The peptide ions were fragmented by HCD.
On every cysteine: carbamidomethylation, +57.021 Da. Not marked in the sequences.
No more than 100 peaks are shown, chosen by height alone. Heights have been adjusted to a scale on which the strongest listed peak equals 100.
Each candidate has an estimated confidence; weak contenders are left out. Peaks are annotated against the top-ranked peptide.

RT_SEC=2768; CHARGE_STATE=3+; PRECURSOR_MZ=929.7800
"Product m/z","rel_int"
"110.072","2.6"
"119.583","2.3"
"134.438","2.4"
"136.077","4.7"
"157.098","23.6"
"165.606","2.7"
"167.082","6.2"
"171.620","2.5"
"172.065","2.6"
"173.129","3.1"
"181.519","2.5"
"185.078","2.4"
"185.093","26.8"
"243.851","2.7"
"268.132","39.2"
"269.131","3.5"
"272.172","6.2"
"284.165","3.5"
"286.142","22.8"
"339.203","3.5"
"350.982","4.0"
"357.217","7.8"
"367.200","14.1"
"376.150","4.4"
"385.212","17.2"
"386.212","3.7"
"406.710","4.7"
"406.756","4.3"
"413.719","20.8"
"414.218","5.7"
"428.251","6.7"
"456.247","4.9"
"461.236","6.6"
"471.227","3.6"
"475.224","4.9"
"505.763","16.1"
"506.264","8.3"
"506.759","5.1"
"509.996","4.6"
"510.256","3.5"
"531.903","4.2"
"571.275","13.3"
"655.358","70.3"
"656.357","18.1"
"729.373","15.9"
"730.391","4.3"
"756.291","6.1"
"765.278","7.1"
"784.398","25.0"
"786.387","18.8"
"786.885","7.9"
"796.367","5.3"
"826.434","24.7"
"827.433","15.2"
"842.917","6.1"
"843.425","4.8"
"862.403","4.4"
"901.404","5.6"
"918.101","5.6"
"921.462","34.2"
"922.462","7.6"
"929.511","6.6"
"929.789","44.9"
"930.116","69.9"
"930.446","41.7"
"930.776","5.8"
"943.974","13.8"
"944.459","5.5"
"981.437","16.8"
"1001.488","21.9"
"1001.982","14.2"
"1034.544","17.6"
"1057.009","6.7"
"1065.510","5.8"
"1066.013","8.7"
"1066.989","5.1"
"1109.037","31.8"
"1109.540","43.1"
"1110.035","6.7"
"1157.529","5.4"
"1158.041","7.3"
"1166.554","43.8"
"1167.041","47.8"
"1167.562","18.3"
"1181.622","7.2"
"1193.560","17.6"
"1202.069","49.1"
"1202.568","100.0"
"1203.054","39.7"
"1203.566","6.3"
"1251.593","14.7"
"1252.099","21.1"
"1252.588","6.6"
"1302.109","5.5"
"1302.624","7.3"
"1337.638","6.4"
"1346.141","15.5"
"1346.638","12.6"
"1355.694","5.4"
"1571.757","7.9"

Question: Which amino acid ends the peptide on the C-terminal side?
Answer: R, that is, arginine.

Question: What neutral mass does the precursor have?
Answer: 2786.318 Da, found by subtracting 1.00728 from the m/z and multiplying the difference by 3.

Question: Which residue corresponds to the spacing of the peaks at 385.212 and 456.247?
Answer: Spacing 71.035 -> alanine (A), residue mass 71.037.

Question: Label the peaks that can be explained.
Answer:
m/z 272.172: y2
m/z 655.358: y6
m/z 784.398: y7
m/z 921.462: y8
m/z 461.236: y8++
m/z 1034.544: y9
m/z 1181.622: y10
m/z 1355.694: y12
m/z 1571.757: y14
m/z 786.387: y14++
m/z 842.917: y15++
m/z 943.974: y17++
m/z 1001.488: y18++
m/z 1065.510: y19++
m/z 1109.037: y20++
m/z 1166.554: y21++
m/z 1202.069: y22++
m/z 1251.593: y23++
m/z 1302.109: y24++
m/z 185.093: b2
m/z 286.142: b3
m/z 385.212: b4
m/z 456.247: b5
m/z 571.275: b6
m/z 901.404: b9
m/z 1066.989: b20++
m/z 1337.638: y12-H2O
m/z 1057.009: y19-NH3++
m/z 1157.529: y21-H2O++
m/z 1193.560: y22-NH3++
m/z 167.082: b2-H2O
m/z 268.132: b3-H2O
m/z 367.200: b4-H2O
m/z 157.098: a2
m/z 357.217: a4
m/z 428.251: a5
m/z 110.072: H immonium
m/z 386.212: b4 isotope
m/z 656.357: y6 isotope
m/z 786.885: y14++ isotope
m/z 843.425: y15++ isotope
m/z 922.462: y8 isotope
m/z 1001.982: y18++ isotope
m/z 1066.013: y19++ isotope
m/z 1109.540: y20++ isotope
m/z 1110.035: y20++ 2nd isotope
m/z 1158.041: y21-H2O++ isotope
m/z 1202.568: y22++ isotope
m/z 1252.099: y23++ isotope

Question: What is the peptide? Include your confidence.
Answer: PSTVADSQDTTLSESSFLHEPQGTPR (firm)

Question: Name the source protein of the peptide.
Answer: Protein phosphatase Slingshot homolog 1 (SSH1, Q8WYL5), residues 998 to 1023.

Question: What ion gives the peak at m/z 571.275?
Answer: The peak at m/z 571.275 is assigned to b6, which represents the first 6 residues (PSTVAD), charge 1+.

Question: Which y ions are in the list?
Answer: y2, y6, y7, y8, y9, y10, y12, y14, y15, y17, y18, y19, y20, y21, y22, y23 and y24.

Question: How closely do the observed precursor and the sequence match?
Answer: Calculation gives m/z 929.7738, hence an error of +6.7 ppm.